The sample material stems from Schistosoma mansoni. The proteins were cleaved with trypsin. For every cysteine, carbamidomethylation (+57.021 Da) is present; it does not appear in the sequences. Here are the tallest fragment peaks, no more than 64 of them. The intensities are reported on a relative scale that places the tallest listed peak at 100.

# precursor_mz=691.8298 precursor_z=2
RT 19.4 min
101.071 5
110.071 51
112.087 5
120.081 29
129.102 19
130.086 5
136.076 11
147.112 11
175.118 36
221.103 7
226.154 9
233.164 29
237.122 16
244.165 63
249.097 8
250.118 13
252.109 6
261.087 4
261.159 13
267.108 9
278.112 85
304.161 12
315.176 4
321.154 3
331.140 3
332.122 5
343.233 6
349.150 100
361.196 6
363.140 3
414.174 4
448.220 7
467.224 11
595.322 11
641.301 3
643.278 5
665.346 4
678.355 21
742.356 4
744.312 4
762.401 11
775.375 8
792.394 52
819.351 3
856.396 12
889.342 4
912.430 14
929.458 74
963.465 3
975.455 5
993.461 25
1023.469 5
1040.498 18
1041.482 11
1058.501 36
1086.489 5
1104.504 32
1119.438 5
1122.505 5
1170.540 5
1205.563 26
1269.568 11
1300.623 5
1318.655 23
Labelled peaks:
  175.118 y1
  304.161 y2
  467.224 y3
  595.322 y4
  742.356 y5
  856.396 y6
  993.461 y7
  1122.505 y8
  1269.568 y9
  261.159 b2
  641.301 b5
  321.154 b5^2
  678.355 y5-CH4SO
  792.394 y6-CH4SO
  929.458 y7-CH4SO
  975.455 y7-H2O
  1058.501 y8-CH4SO
  1205.563 y9-CH4SO
  233.164 a2
  414.174 internal FEH
  110.071 imm. H
  112.087 imm. R-NH3
  120.081 imm. F
  136.076 imm. Y
Top hit: IFEHNM[Oxidation]KYER
Confidence: almost certain
Modifications: oxidation on M6 | Matched intensity: 47% | Backbone bonds with an ion: 9 of 9 | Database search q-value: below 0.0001 | Source protein: Putative heat shock protein 70 (Hsp70)-interacting protein (G4VJJ1) | Location: 218-227 | Protein's organism: Schistosoma mansoni | Neutral mass: 1381.645 Da | Order taken from the database: none